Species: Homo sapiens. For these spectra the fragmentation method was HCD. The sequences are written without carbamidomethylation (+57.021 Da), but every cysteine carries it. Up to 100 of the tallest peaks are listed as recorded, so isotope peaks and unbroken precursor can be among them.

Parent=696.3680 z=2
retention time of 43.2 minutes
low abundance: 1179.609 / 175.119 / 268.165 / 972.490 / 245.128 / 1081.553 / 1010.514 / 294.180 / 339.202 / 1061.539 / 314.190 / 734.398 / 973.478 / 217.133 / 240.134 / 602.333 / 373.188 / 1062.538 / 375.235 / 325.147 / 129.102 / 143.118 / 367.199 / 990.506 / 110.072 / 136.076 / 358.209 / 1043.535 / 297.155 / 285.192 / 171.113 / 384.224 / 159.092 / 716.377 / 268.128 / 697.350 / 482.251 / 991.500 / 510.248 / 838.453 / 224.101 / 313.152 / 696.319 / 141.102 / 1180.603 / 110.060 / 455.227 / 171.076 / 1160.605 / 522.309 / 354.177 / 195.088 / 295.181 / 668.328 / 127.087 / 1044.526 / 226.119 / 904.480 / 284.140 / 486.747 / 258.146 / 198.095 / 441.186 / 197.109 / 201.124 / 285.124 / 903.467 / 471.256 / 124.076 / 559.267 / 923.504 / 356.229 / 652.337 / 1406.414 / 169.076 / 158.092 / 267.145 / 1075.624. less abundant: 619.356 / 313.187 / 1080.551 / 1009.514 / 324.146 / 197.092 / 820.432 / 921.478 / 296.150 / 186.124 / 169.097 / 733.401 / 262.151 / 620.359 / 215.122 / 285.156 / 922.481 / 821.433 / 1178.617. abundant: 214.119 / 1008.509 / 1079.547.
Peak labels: 143.118 (VA-28 internal) | 158.092 (y1-17) | 171.113 (VA internal) | 175.119 (y1) | 186.124 (a2) | 197.092 (b2-17) | 198.095 (b2-17 13C) | 201.124 (LS internal) | 214.119 (b2) | 215.122 (b2 13C) | 217.133 (PF-28 internal) | 240.134 (VAS-18 internal) | 245.128 (PF internal) | 258.146 (VAS internal) | 262.151 (y2) | 285.156 (NVA internal) | 285.192 (a3) | 313.187 (b3) | 314.190 (b3 13C) | 356.229 (a4) | 358.209 (y3-17) | 375.235 (y3) | 384.224 (b4) | 471.256 (b5) | 602.333 (y5-17) | 619.356 (y5) | 620.359 (y5 13C) | 716.377 (y6-17) | 733.401 (y6) | 734.398 (y6 13C) | 820.432 (y7) | 821.433 (y7 13C) | 903.467 (y8-18) | 921.478 (y8) | 922.481 (y8 13C) | 990.506 (y9-18) | 1008.509 (y9) | 1009.514 (y9 13C) | 1010.514 (y9 13C2) | 1061.539 (y10-18) | 1062.538 (y10-18 13C) | 1079.547 (y10) | 1080.551 (y10 13C) | 1081.553 (y10 13C2) | 1160.605 (y11-18) | 1178.617 (y11)
First choice: VNVASTSNPFLSR (99%)
Elemental formula: C60H98N18O20
Monoisotopic mass: 1390.7205 Da
Precursor error: +0.7 ppm
Explained intensity: 78%
Backbone bonds with an ion: 10 of 12
Protein's organism: Homo sapiens
Measured neutral mass: 1390.721 Da
Residues the ladder does not order: V1-N2, P9-F10